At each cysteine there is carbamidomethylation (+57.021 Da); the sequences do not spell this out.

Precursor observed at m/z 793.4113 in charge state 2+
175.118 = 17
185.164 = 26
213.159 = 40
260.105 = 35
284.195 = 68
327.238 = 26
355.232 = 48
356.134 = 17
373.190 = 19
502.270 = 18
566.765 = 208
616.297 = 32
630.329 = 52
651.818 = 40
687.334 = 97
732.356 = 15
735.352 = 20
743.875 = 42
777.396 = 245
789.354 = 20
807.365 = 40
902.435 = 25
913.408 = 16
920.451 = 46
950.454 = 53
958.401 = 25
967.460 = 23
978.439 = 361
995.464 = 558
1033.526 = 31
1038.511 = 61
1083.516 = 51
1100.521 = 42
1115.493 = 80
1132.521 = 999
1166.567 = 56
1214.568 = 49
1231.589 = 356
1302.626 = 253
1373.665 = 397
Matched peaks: [(175.118, "y1"), (185.164, "a2"), (213.159, "b2"), (284.195, "b3"), (327.238, "a4"), (355.232, "b4"), (356.134, "internal-HW(+31.99)"), (502.270, "y4"), (566.765, "y8++"), (616.297, "y9++"), (630.329, "y5"), (651.818, "y10++"), (687.334, "y11++"), (743.875, "y12++"), (777.396, "y6"), (978.439, "y7-NH3"), (995.464, "y7"), (1115.493, "y8-NH3"), (1132.521, "y8"), (1214.568, "y9-NH3"), (1231.589, "y9"), (1302.626, "y10"), (1373.665, "y11")]
Interpretation: VLAAVHW(+31.99)FQNNVR
Probability: 0.90
Modifications: dioxidation on W7; Molecular formula: C72H108N22O19; Calculated mass: 1584.8161 Da; Matched intensity: 87%; Bonds covered: 10 of 12; Stretches of unproven order: N10-V12

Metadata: Biological source: Polytomella sp. SAG 198.80. Sample details: strain: SAG 198.80; material: cells; medium: HBP medium with butyrate (1 gC/L); time: exponential growth phase. Enzyme: trypsin. The instrument used was Q Exactive HF.